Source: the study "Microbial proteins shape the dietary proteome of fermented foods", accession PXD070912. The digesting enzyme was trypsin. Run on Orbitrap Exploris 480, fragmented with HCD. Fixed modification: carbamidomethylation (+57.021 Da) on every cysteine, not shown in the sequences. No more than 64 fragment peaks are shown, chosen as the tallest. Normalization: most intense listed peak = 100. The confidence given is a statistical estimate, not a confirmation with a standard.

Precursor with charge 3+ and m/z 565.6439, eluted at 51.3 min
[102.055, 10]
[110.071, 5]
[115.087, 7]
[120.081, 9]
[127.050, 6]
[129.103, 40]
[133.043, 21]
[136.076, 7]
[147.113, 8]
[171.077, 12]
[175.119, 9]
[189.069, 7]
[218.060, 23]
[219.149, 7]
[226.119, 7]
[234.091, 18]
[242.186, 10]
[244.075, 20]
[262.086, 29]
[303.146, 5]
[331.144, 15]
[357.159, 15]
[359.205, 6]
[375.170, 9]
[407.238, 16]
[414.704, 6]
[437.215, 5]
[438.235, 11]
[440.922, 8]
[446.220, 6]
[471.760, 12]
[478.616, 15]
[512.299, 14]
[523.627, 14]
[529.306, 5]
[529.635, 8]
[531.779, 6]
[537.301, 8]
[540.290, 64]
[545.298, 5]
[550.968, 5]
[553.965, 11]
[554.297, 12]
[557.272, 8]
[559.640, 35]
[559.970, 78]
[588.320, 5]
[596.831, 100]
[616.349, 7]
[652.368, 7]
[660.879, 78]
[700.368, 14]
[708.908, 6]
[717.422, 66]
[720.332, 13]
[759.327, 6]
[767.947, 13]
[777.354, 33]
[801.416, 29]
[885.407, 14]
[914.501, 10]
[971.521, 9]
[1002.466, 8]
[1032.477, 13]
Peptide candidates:
1. CTLKLHENIARPSR (0.99)
Chemical formula: C71H123N25O21S; Monoisotopic mass: 1693.9046 Da; Precursor error: +3.1 ppm; Share of listed intensity explained: 63%; Cleavages seen: 9 of 13; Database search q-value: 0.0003; Residues the ladder does not order: N8-R11, P12-S13
Fragment ions:
ion	m/z
imm. E	102.06
imm. H	110.07
a1	133.04
y1	175.12
a2	234.09
int LK	242.19
b2-H2O	244.08
b2	262.09
b3-H2O	357.16
y3	359.21
b3	375.17
y7++	407.24
y11+++	440.92
y8++	471.76
y12+++	478.62
y13+++	512.30
y9-NH3++	531.78
y9++	540.29
precursor-H2O+++	559.64
precursor-NH3+++	559.97
y10-NH3++	588.32
y10++	596.83
b5	616.35
y11-NH3++	652.37
y11++	660.88
y12-NH3++	708.91
y12++	717.42
y13++	767.95